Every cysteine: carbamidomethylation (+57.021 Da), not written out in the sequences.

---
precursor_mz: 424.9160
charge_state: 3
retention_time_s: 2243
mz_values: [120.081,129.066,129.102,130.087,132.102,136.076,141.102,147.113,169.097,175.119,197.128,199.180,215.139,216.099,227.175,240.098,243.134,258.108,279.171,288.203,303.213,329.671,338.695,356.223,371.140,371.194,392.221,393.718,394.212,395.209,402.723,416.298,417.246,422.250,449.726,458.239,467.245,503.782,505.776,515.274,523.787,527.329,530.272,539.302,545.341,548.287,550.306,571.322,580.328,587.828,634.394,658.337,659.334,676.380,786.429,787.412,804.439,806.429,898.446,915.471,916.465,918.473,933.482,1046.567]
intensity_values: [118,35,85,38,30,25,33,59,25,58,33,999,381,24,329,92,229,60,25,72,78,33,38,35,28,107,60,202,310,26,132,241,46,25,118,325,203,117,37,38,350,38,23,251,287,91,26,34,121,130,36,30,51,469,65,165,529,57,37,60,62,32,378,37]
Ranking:
  LLLEQMELRK: 99%
Elemental formula: C56H101N15O16S
Precursor error: -0.8 ppm
Explained intensity: 78%
Bonds covered: 9 of 9
Precursor neutral mass: 1271.726 Da
Order not fixed by the main ion series: none
Fragment assignments:
a2 199.18
y6 804.44
y5 676.38
internal LE-28 215.14
y7 933.48
y8(2+) 523.79
b2 227.18
y7-18(2+) 458.24
y6-17(2+) 394.21
y4 545.34
y3 416.30
internal LE 243.13
y7(2+) 467.25
y6-18(2+) 393.72
y6-17 787.41
y6(2+) 402.72
y9(2+) 580.33
internal LEQ 371.19
internal EQ-18 240.10
y1-18 129.10
y2 303.21
y6-18 786.43
internal EQ 258.11
y7-18 915.47
y1 147.11
y4-18 527.33
y8-17(2+) 515.27
y1-17 130.09
y5(2+) 338.70
y8 1046.57
y9-18(2+) 571.32
internal MELR 530.27

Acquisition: Recorded for this sample: run type: standard. Fragmentation mode: HCD. Material: synthetic peptides.